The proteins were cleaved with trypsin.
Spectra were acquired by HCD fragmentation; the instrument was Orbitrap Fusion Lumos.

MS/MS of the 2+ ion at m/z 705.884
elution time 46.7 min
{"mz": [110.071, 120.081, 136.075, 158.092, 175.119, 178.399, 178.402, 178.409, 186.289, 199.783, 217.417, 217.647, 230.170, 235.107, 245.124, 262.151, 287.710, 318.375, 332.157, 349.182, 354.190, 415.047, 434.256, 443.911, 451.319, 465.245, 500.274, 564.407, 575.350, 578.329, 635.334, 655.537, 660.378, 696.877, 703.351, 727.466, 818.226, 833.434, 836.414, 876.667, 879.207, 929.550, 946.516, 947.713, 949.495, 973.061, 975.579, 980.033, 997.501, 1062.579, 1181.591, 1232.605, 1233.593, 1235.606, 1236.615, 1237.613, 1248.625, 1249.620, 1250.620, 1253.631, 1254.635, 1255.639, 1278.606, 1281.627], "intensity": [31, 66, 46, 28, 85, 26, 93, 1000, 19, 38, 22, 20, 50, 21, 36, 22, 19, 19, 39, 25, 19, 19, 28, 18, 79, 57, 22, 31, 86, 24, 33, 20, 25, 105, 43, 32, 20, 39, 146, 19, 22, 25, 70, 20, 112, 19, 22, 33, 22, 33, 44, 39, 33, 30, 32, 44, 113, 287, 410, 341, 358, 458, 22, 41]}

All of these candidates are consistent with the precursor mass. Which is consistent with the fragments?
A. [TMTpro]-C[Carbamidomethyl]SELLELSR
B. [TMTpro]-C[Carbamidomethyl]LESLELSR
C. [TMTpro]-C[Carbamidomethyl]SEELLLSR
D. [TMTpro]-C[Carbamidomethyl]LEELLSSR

The answer is [TMTpro]-C[Carbamidomethyl]LEELLSSR, option D. Match counts for b and y ions: 4 for A, 6 for B, 4 for C and 11 for D.

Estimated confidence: 0.99
Peak identities: {"y1-NH3": 158.092, "y1": 175.119, "y2-NH3": 245.124, "y2": 262.151, "y3-NH3": 332.157, "y3": 349.182, "b1": 465.245, "y5": 575.350, "b2": 578.329, "parent-H2O++": 696.877, "y7": 833.434, "b4": 836.414, "y8": 946.516, "b5": 949.495, "b6": 1062.579}